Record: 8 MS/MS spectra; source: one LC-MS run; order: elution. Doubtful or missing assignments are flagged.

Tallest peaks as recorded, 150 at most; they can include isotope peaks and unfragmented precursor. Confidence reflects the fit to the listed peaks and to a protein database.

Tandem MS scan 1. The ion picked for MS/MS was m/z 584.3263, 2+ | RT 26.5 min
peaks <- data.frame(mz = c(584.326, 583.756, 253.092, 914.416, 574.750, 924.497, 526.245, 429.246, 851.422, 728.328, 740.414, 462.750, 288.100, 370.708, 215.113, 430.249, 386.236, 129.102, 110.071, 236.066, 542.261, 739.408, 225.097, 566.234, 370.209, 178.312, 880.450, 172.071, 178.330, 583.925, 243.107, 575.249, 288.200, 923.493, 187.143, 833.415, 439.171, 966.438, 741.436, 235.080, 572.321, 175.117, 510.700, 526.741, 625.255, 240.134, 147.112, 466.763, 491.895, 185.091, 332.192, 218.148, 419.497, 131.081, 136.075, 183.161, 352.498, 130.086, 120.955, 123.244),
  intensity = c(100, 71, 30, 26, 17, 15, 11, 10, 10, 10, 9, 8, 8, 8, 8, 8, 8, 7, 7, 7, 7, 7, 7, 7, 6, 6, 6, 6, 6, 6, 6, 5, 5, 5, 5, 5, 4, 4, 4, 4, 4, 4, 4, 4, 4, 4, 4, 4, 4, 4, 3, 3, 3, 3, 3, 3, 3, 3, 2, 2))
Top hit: none found

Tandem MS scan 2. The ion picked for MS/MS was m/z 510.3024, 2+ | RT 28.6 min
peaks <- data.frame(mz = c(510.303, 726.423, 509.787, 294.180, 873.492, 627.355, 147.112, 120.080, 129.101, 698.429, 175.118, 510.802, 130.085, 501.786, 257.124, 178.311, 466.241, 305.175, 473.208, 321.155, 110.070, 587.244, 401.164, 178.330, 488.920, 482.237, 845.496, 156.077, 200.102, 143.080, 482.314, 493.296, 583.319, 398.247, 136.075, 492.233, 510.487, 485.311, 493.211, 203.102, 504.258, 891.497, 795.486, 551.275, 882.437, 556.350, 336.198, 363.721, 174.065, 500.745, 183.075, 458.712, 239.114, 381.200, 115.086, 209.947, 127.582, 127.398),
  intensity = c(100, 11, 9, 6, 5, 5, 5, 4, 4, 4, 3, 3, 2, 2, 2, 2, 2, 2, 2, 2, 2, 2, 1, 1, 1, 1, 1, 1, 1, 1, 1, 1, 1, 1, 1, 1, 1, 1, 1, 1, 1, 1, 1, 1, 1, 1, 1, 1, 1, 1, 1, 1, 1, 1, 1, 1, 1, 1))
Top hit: unidentified

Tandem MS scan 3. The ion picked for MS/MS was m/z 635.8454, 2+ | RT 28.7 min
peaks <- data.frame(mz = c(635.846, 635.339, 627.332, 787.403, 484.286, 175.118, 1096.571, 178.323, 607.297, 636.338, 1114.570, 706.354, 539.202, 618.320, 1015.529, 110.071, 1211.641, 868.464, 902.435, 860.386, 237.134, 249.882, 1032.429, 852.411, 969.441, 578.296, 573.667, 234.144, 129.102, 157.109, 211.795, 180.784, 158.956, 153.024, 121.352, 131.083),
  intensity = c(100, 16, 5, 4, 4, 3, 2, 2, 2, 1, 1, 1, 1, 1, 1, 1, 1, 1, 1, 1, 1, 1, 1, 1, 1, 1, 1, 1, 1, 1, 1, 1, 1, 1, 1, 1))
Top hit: RVIDVGNNVER (0.98)
Assigned peaks:
* 157.11 = y1-H2O
* 175.12 = y1
* 484.29 = b4
* 627.33 = parent-NH3++
* 635.85 = parent++
* 787.40 = y7
* 868.46 = b8
* 902.44 = y8
* 1015.53 = y9
* 1096.57 = b10
* 1114.57 = y10

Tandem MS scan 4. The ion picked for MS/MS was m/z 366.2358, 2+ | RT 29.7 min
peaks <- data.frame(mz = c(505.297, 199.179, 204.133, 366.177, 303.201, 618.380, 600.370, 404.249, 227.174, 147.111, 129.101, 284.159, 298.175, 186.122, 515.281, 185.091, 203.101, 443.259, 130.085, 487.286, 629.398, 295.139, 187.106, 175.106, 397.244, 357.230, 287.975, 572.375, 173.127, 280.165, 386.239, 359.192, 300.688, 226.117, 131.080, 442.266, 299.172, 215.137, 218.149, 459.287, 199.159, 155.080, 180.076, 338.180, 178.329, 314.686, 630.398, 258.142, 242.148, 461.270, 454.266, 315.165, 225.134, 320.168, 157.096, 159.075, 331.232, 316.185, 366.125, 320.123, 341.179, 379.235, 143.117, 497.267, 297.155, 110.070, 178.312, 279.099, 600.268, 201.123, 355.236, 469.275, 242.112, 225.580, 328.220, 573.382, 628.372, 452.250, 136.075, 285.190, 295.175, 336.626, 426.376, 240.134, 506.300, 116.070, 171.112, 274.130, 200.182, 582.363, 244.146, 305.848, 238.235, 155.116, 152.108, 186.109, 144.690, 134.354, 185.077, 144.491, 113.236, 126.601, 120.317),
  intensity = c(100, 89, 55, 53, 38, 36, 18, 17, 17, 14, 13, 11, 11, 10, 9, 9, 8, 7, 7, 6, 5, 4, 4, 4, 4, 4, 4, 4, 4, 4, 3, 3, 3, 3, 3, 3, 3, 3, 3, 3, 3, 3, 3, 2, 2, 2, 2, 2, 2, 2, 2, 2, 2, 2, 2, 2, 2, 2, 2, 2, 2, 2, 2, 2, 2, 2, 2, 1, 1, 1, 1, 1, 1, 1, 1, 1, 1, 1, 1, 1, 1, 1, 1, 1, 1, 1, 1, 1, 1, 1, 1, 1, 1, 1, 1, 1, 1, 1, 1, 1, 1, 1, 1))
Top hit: LLTTVGK (0.95)
Assigned peaks:
* 129.10 = y1-H2O
* 130.09 = y1-NH3
* 147.11 = y1
* 157.10 = internal VG
* 173.13 = internal TV-CO
* 175.11 = internal TT-CO
* 185.09 = internal TT-H2O
* 186.12 = y2-H2O
* 187.11 = y2-NH3
* 199.18 = a2
* 200.18 = a2 13C
* 201.12 = internal TV
* 203.10 = internal TT
* 204.13 = y2
* 215.14 = internal LT
* 227.17 = b2
* 240.13 = internal TVG-H2O
* 244.15 = y5-H2O++
* 258.14 = internal TVG
* 285.19 = y3-H2O
* 298.18 = internal LTT-H2O
* 300.69 = y6-H2O++
* 303.20 = y3
* 316.19 = internal LTT
* 328.22 = b3
* 357.23 = parent-H2O++
* 359.19 = internal TTVG
* 386.24 = y4-H2O
* 404.25 = y4
* 487.29 = y5-H2O
* 505.30 = y5
* 506.30 = y5 13C
* 600.37 = y6-H2O
* 618.38 = y6

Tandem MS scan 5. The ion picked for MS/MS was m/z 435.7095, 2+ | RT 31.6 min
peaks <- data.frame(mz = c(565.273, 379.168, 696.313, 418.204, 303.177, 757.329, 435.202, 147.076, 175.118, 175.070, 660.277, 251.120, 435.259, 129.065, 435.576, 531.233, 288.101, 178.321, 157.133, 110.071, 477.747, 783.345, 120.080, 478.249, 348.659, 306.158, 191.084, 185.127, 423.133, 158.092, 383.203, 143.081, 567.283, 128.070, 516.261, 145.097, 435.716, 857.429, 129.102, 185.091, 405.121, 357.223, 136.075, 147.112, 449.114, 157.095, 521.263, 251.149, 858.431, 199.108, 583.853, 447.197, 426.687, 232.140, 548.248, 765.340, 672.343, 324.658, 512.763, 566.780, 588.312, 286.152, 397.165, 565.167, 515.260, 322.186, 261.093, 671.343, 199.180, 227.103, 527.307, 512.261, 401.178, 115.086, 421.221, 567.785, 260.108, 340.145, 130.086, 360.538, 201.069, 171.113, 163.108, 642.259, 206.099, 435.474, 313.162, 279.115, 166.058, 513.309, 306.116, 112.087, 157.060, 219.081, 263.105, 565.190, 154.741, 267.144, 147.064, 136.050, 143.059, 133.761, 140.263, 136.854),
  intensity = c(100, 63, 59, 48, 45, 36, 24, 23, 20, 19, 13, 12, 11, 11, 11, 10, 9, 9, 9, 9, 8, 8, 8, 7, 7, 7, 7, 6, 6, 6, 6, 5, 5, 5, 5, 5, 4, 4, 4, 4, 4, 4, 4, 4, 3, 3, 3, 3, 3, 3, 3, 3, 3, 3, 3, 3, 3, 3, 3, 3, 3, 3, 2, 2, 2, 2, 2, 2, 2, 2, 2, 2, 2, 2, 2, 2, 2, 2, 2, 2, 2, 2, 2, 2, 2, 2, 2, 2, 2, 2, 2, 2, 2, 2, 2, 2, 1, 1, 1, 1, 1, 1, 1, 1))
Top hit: unassigned

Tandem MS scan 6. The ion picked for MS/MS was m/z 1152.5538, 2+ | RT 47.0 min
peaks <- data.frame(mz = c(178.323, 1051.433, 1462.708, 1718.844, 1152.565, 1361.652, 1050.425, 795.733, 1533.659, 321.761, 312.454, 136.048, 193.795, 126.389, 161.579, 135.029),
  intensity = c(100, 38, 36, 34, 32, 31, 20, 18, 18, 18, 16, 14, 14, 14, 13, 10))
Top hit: ASAQEVGGAATSTSGEQEGLANLR (0.60)
Assigned peaks:
* 1361.65 = y13
* 1462.71 = y14
* 1718.84 = y18

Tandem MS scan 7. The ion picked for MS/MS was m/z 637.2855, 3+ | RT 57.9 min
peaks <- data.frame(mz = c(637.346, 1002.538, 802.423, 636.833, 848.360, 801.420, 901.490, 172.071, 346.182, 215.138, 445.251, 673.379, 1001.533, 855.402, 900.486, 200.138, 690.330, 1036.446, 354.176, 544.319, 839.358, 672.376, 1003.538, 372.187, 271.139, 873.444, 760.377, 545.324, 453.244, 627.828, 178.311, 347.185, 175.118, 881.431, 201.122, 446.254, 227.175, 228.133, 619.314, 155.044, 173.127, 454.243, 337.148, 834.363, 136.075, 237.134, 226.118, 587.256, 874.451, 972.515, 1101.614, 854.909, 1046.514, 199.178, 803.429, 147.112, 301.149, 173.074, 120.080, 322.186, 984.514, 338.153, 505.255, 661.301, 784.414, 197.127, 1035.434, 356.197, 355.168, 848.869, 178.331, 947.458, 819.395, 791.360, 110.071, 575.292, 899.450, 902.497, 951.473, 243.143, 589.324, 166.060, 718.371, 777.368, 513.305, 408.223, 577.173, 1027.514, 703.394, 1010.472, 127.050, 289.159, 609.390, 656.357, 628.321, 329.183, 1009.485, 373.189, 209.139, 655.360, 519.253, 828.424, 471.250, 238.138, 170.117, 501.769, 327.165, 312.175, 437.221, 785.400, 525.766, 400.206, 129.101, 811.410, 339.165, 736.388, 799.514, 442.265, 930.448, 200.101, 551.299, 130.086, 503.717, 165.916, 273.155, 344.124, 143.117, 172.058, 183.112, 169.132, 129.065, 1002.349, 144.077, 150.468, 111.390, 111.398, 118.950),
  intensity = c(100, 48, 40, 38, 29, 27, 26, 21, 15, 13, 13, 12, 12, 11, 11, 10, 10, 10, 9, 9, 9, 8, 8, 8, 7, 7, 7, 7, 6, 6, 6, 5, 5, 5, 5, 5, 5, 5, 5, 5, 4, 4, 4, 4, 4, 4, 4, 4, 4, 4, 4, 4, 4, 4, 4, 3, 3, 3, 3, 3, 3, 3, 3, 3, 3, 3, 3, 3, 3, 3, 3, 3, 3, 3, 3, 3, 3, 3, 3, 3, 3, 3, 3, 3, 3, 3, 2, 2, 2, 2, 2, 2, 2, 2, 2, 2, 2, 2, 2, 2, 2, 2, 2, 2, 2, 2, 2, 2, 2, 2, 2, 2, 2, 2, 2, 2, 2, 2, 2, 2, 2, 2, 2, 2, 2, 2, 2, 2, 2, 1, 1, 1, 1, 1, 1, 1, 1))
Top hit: no peptide assigned

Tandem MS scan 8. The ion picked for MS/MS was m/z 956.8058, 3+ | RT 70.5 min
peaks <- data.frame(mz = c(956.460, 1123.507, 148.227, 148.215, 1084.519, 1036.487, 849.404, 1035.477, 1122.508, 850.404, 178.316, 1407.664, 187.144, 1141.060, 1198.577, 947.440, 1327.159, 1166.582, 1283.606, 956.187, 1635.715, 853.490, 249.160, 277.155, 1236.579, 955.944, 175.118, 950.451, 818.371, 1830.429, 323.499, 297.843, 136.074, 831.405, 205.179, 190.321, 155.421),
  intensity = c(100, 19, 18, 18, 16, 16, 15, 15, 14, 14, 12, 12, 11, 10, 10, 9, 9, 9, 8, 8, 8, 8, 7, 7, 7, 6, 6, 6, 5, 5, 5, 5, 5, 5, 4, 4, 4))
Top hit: no confident match

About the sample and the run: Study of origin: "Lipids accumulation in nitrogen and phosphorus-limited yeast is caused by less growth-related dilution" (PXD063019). The study covers Yarrowia lipolytica and Rhodotorula toruloides. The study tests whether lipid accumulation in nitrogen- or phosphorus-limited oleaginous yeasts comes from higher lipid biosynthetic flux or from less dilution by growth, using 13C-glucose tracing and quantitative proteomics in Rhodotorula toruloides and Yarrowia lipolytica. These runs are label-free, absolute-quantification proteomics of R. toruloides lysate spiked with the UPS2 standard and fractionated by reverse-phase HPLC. The digestion used trypsin. Method used for fragmentation: HCD.